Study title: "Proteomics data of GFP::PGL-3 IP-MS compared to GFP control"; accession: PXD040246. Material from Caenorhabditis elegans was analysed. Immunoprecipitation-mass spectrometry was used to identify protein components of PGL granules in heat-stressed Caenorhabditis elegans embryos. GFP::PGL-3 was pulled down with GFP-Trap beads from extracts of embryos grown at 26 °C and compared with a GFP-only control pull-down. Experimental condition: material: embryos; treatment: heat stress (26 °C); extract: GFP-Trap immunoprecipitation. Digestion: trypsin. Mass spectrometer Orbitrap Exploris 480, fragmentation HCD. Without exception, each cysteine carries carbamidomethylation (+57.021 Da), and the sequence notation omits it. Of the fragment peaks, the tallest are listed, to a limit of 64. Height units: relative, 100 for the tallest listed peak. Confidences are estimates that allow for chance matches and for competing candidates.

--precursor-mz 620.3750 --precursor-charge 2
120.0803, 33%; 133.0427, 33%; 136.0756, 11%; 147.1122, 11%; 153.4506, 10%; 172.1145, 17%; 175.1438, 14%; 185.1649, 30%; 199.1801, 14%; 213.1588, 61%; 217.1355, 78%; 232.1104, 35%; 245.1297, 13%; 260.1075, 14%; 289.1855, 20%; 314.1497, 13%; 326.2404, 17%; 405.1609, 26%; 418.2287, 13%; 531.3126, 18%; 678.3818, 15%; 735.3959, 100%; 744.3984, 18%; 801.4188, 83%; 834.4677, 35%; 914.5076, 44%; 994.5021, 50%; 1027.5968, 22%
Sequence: VLIIGGGDGGILR (high)
Mods: none | Formula: C55H98N16O16 | Calculated monoisotopic mass: 1238.7347 Da | Precursor mass error: +0.6 ppm | Bond coverage: 4 of 12 | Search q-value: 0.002 | Taxon: Caenorhabditis elegans | Measured neutral mass: 1238.735 Da | Order taken from the database: V1-L2, G6-R13
Fragment assignments:
120.0803, 33% = ?; 133.0427, 33% = ?; 136.0756, 11% = ?; 147.1122, 11% = ?; 153.4506, 10% = ?; 172.1145, 17% = ?; 175.1438, 14% = ?; 185.1649, 30% = a(2)+; 199.1801, 14% = ?; 213.1588, 61% = b(2)+; 217.1355, 78% = ?; 232.1104, 35% = ?; 245.1297, 13% = ?; 260.1075, 14% = ?; 289.1855, 20% = ?; 314.1497, 13% = ?; 326.2404, 17% = b(3)+; 405.1609, 26% = ?; 418.2287, 13% = ?; 531.3126, 18% = ?; 678.3818, 15% = ?; 735.3959, 100% = ?; 744.3984, 18% = y(8)+; 801.4188, 83% = y(9)+; 834.4677, 35% = ?; 914.5076, 44% = y(10)+; 994.5021, 50% = ?; 1027.5968, 22% = y(11)+